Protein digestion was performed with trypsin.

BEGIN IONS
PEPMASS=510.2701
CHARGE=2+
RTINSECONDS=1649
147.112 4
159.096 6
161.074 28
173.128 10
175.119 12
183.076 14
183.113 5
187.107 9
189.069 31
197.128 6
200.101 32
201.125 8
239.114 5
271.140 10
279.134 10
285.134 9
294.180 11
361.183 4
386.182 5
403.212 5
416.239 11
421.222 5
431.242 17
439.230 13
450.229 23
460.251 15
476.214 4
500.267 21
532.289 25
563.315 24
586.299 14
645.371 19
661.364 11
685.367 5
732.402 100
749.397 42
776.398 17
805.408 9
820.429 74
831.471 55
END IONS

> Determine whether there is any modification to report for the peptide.
No modification to report.

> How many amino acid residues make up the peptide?
Residues: 9.

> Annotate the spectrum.
y1 147.112, y2 294.180, y3 431.242, y4 532.289, y5 645.371, y6 732.402, y7 831.471, y7^2+ 416.239, b2 189.069, a2 161.074, VS internal 187.107, TH internal 239.114, HF internal 285.134, THF internal 386.182, SITH internal 439.230

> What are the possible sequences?
GMVSITHFK
ID confidence: firm

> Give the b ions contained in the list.
b2.